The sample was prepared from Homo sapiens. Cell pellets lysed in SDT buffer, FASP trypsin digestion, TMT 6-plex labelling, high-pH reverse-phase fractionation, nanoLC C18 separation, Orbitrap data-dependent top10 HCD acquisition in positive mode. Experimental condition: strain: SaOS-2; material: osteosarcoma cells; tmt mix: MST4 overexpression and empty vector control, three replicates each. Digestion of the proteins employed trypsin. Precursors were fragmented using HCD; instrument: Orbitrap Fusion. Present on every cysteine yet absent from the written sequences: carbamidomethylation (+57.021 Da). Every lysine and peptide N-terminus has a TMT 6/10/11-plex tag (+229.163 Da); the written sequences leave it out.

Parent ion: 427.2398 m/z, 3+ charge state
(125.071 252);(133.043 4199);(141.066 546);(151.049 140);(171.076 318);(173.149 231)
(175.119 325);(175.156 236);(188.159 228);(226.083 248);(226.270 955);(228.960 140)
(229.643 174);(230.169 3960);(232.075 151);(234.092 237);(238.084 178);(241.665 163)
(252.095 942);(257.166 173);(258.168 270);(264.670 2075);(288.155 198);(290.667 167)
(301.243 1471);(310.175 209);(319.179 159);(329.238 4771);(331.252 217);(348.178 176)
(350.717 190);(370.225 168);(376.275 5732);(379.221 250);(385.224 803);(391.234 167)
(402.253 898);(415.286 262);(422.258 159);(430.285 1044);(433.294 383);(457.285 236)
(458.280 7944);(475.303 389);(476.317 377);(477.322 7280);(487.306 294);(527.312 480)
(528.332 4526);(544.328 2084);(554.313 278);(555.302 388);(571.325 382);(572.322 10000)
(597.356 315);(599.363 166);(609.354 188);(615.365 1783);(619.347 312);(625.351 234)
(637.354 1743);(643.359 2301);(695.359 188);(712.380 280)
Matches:
#1 VENACTK, 98%
PTMs: only the fixed ones | Molecular formula: C48[13C]8H96N12[15N]2O17S | Error: -2.5 ppm | Cleavages seen: 6 of 6 | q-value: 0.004 | Protein: Vinculin (VCL, P18206) | Location: 81-87 | Organism: Homo sapiens
Assignments:
ion	m/z
y_1	376.275
y_2	477.322
y_3	637.354
y_3(2+)	319.179
b_1	329.238
b_2	458.280
b_3	572.322
b_4	643.359
y_3-H2O	619.347
y_3-H2O(2+)	310.175
b_3-H2O	554.313
b_4-H2O	625.351
a_1	301.243
a_2	430.285
a_3	544.328
a_4	615.365
internal-AC	232.075
C(cam) immonium	133.043
cleaved tag	230.169